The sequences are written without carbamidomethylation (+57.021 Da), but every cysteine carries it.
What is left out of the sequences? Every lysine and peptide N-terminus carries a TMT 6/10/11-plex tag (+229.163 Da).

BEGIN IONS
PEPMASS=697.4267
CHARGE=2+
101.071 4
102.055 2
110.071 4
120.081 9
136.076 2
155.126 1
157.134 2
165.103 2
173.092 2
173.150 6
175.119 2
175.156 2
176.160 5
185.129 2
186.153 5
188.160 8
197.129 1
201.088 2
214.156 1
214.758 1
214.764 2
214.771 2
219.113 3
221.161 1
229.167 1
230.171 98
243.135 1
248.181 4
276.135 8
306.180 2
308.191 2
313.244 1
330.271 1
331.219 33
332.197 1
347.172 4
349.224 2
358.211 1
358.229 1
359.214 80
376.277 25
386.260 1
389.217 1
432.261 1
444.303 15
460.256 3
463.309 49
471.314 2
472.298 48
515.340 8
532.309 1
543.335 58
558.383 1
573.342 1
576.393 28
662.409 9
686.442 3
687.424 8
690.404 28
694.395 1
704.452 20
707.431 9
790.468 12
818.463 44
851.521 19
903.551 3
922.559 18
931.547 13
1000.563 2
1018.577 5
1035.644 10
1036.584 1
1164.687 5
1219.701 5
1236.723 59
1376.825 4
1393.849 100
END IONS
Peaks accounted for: immonium Q 101.07, immonium E 102.06, immonium F 120.08, LA-CO internal 157.13, LA internal 185.13, AF internal 219.11, tag ion 230.17, FQ internal 276.14, a1 331.22, LAF internal 332.20, AFQ internal 347.17, b1 359.21, y1 376.28, FQI internal 389.22, a2 444.30, LAFQ internal 460.26, y2 463.31, b2 472.30, a3 515.34, b3 543.34, y3-H2O 558.38, y3 576.39, a4 662.41, y4-H2O 686.44, y4-NH3 687.42, b4 690.40, y4 704.45, a5 790.47, b5 818.46, y5 851.52, a6 903.55, y6 922.56, b6 931.55, b7-H2O 1000.56, b7 1018.58, y7 1035.64, p 1393.85
Leading candidate: ELAFQISK, 0.99
Formula: C59[13C]8H110N12[15N]2O17; Precursor error: +0.4 ppm; Matched intensity: 83%; Bond coverage: 7 of 7; Observed mass: 1392.839 Da

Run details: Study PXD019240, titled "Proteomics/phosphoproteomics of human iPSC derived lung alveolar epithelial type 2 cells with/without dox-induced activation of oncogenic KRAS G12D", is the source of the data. Organism(s): Homo sapiens. Sample details: strain: iPSC line with NKX2-1 GFP and SFTPC tdTomato reporters; material: iPSC-derived alveolar epithelial type 2 cells; genotype: doxycycline-inducible KRAS G12D in AAVS1; extract: whole proteome; tmt mix: doxycycline vs vehicle. Digested with trypsin. Acquired on Q Exactive HF-X. Note that fragments of known charge are reported as if singly charged.